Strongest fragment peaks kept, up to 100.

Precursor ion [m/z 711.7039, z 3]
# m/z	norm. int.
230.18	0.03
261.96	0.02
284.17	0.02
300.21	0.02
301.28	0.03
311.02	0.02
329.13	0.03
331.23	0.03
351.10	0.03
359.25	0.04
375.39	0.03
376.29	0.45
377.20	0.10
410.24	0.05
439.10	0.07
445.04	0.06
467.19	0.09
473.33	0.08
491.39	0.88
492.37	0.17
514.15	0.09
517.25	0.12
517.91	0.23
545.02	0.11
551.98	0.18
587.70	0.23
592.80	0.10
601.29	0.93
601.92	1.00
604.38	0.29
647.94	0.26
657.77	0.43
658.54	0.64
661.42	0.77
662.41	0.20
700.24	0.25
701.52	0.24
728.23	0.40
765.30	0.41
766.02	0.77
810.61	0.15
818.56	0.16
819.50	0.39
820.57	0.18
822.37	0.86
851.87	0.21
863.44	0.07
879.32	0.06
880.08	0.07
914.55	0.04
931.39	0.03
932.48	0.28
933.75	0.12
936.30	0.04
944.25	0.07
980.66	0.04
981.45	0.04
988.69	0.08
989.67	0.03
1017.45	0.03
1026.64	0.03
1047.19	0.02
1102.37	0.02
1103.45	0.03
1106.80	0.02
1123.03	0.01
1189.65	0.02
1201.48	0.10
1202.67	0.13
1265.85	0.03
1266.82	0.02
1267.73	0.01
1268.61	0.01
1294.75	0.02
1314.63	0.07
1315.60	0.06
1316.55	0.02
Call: (+229.16)-YSTEM(+15.99)MNVISAGLDK(+229.16) - 0.60; or (+229.16)-YSTEMM(+15.99)NVISAGLDK(+229.16) - 0.35
From protein: Outer membrane protein assembly factor BamC (bamC, P0A903)
Organism: Escherichia coli
Ions assigned (top candidate): y1 376.29; y2 491.39; y3 604.38; y4 661.42; y4²⁺ 331.23; y6 819.50; y6²⁺ 410.24; y7 932.48; y7²⁺ 467.19; b7 1102.37; b7²⁺ 551.98; b8 1201.48; b8²⁺ 601.29; b9 1314.63; b9²⁺ 657.77; b10²⁺ 701.52; b12²⁺ 765.30; b13²⁺ 822.37; y1-NH3 359.25; y2-H2O 473.33; y7-H2O 914.55; y13-H2O²⁺ 818.56; y1+i 377.20; y2+i 492.37; y4+i 662.41; y6+i 820.57; b9+i 1315.60

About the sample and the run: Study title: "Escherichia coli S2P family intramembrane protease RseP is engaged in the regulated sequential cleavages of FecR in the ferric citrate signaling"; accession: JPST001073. The sample was prepared from Escherichia coli. Digestion enzyme: trypsin. Low-resolution MS/MS; allow 0.5 m/z on fragment masses.